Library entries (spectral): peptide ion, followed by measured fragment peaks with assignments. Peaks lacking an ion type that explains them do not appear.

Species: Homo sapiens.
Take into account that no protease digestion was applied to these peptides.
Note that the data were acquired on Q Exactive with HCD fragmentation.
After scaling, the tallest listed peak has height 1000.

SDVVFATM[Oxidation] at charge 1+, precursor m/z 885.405
[72.082, 361] <imm V>
[120.081, 81] <imm F>
[166.053, 534] <y1>
[249.091, 218] <y2-H2O>
[267.101, 1000] <y2>
[274.139, 70] <a3>
[302.134, 842] <b3>
[314.171, 74] <internal-DVV>
[318.181, 61] <internal-VFA>
[320.127, 375] <y3-H2O>
[320.161, 113] <internal-FAT>
[338.138, 477] <y3>
[346.212, 58] <internal-VVF>
[383.191, 91] <b4-H2O>
[401.203, 650] <b4>
[467.196, 515] <y4-H2O>
[485.206, 605] <y4>
[530.263, 106] <b5-H2O>
[548.272, 288] <b5>
[566.264, 96] <y5-H2O>
[584.276, 123] <y5>
[591.310, 94] <a6>
[619.310, 238] <b6>
[702.345, 59] <b7-H2O>
[720.356, 73] <b7>
[867.393, 73] <parent-H2O>
ID confidence: very high, 99%

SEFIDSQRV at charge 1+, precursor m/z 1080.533
[86.097, 94] <imm L/I>
[101.072, 24] <imm Q>
[120.081, 40] <imm F>
[217.083, 41] <b2>
[364.153, 83] <b3>
[402.250, 32] <y3>
[472.253, 28] <y4-NH3>
[489.278, 1000] <y4>
[587.281, 56] <y5-NH3>
[604.317, 23] <y5>
[864.459, 338] <y7>
[963.461, 108] <b8>
[1062.512, 192] <parent-H2O>
ID confidence: very high, 98%

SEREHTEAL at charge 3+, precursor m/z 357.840
[84.045, 83] <imm E-H2O>
[86.097, 1000] <imm L/I>
[102.055, 80] <imm E>
[110.071, 68] <imm H>
[132.102, 275] <y1>
[173.093, 39] <internal-EA-CO>
[189.087, 37] <a2>
[201.087, 19] <internal-EA>
[203.103, 16] <internal-TE-CO>
[217.082, 23] <b2>
[231.097, 30] <internal-TE>
[284.123, 12] <internal-TEA-H2O>
[286.150, 22] <internal-ER>
[302.135, 36] <internal-TEA>
[320.146, 55] <b5^2+>
[361.664, 124] <b6-H2O^2+>
[370.669, 137] <b6^2+>
[426.185, 185] <b7-H2O^2+>
[435.191, 367] <b7^2+>
[461.705, 206] <b8-H2O^2+>
[470.710, 312] <b8^2+>
[502.228, 14] <b4>
[611.289, 15] <a5>
[639.285, 98] <b5>
ID confidence: very high, 99%

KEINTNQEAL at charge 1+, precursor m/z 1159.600
[84.082, 129] <imm K-NH3>
[86.097, 35] <imm L/I>
[216.098, 63] <internal-NT>
[243.110, 32] <internal-NQ>
[258.109, 24] <internal-QE>
[371.230, 31] <b3>
[372.149, 49] <internal-NQE>
[442.234, 21] <y4-H2O>
[443.188, 28] <internal-NQEA>
[458.204, 85] <internal-NTNQ>
[460.245, 64] <y4>
[473.203, 26] <internal-TNQE>
[485.273, 168] <b4>
[558.324, 20] <a5>
[568.311, 172] <b5-H2O>
[569.297, 114] <b5-NH3>
[574.285, 39] <y5>
[586.320, 258] <b5>
[675.331, 71] <y6>
[682.347, 69] <b6-H2O>
[683.333, 263] <b6-NH3>
[700.362, 322] <b6>
[771.363, 81] <y7-H2O>
[772.352, 28] <y7-NH3>
[789.376, 98] <y7>
[810.421, 34] <b7-H2O>
[811.392, 244] <b7-NH3>
[828.422, 467] <b7>
[884.450, 25] <y8-H2O>
[902.460, 123] <y8>
[929.468, 124] <a8>
[939.456, 121] <b8-H2O>
[940.438, 262] <b8-NH3>
[957.463, 973] <b8>
[1000.507, 106] <a9>
[1010.495, 83] <b9-H2O>
[1011.471, 274] <b9-NH3>
[1028.501, 1000] <b9>
[1031.503, 31] <y9>
[1141.586, 415] <parent-H2O>
[1142.573, 942] <parent-NH3>
ID confidence: very high, 99%

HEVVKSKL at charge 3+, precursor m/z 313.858
[72.082, 390] <imm V>
[84.045, 76] <imm E-H2O>
[84.081, 285] <imm K-NH3>
[86.097, 1000] <imm L/I>
[102.055, 33] <imm E>
[110.072, 253] <imm H>
[132.102, 168] <y1>
[198.124, 21] <internal-KS-H2O>
[216.134, 87] <internal-KS>
[228.171, 17] <internal-VK>
[229.652, 25] <y4-NH3^2+>
[239.114, 34] <a2>
[249.098, 18] <b2-H2O>
[260.196, 40] <y2>
[267.109, 170] <b2>
[307.859, 21] <parent-H2O^3+>
[308.184, 118] <parent-NH3^3+>
[331.684, 19] <b6-H2O^2+>
[344.228, 22] <internal-KSK>
[347.228, 107] <y3>
[348.167, 120] <b3-H2O>
[366.177, 240] <b3>
[392.750, 18] <y7-H2O^2+>
[396.226, 24] <b7-NH3^2+>
[404.737, 95] <b7^2+>
[437.251, 23] <a4>
[458.299, 33] <y4-NH3>
[465.246, 78] <b4>
[475.324, 95] <y4>
ID confidence: very high, 99%